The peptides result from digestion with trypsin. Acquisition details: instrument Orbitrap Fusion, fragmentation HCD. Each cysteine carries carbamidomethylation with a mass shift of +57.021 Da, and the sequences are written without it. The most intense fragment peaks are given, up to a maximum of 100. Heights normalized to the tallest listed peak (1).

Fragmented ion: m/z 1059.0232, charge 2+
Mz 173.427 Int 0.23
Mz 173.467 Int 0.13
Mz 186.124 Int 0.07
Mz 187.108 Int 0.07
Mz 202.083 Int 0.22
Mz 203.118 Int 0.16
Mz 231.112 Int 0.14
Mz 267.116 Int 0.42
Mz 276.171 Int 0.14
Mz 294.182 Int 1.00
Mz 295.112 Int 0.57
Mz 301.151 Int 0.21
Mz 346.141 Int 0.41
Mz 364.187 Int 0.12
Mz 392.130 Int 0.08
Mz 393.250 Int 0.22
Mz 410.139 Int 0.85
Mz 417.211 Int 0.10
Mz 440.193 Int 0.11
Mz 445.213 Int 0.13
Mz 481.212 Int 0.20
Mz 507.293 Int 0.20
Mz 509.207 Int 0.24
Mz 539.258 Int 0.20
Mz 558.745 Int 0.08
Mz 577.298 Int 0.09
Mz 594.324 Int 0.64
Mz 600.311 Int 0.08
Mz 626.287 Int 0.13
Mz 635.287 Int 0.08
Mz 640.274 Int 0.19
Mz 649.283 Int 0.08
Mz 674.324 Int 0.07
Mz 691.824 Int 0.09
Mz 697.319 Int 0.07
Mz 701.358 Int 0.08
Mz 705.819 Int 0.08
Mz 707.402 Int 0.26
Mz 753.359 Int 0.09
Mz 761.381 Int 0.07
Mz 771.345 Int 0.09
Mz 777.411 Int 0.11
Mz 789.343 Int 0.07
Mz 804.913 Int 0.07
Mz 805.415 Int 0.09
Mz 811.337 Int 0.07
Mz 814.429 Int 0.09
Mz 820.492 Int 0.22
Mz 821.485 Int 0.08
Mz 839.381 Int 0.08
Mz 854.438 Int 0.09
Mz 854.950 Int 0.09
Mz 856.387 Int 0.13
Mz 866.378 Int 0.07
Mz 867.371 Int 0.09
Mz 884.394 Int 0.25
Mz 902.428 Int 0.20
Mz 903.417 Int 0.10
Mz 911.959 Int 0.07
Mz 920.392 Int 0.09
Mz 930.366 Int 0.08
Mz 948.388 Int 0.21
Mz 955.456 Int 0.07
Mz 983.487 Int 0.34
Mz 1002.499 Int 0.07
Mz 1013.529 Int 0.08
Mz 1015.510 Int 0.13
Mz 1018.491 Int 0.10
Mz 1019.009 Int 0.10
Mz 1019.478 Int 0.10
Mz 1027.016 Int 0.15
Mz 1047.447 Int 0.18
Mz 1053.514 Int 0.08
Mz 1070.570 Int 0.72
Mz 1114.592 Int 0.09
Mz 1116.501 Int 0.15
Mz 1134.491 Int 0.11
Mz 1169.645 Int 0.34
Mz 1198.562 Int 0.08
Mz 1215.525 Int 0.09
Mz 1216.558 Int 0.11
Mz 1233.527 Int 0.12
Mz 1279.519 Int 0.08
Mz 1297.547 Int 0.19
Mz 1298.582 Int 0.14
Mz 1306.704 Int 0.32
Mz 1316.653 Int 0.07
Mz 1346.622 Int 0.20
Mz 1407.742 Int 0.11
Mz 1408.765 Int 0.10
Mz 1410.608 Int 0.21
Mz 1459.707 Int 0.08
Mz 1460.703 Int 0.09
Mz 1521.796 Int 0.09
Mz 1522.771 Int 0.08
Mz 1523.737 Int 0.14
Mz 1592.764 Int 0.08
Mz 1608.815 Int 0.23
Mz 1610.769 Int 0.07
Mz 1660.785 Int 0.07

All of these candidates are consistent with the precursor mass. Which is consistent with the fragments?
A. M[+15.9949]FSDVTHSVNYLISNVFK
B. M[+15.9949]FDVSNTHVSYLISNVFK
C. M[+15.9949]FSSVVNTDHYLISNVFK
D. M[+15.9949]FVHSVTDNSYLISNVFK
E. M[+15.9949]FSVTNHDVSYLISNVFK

M[+15.9949]FDVSNTHVSYLISNVFK, listed as B. Matching b and y ions: 16 for A, 27 for B, 15 for C, 17 for D and 20 for E.

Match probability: 99%
Labelled peaks: 187.108 [VS internal] | 202.083 [SN internal] | 231.112 [b2-CH4SO] | 267.116 [a2] | 276.171 [y2-H2O] | 294.182 [y2] | 295.112 [b2] | 301.151 [VSN internal] | 346.141 [b3-CH4SO] | 364.187 [SYL internal] | 392.130 [b3-H2O] | 393.250 [y3] | 410.139 [b3] | 481.212 [a4] | 507.293 [y4] | 509.207 [b4] | 558.745 [b10-H2O++] | 577.298 [y5-NH3] | 594.324 [y5] | 640.274 [b11-H2O++] | 649.283 [b11++] | 697.319 [b12-NH3++] | 705.819 [b12++] | 707.402 [y6] | 753.359 [b13-H2O++] | 804.913 [y14++] | 805.415 [y14++ iso1] | 811.337 [b7] | 820.492 [y7] | 884.394 [b8-CH4SO] | 903.417 [b16-H2O++] | 911.959 [y16++] | 920.392 [a8] | 930.366 [b8-H2O] | 948.388 [b8] | 1027.016 [precursor-CH4SO++] | 1047.447 [b9] | 1070.570 [y9] | 1134.491 [b10] | 1169.645 [y10] | 1279.519 [b11-H2O] | 1297.547 [b11] | 1306.704 [y11] | 1407.742 [y12] | 1410.608 [b12] | 1521.796 [y13] | 1523.737 [b13] | 1592.764 [b14-H2O] | 1608.815 [y14] | 1610.769 [b14] | 1660.785 [b15-CH4SO]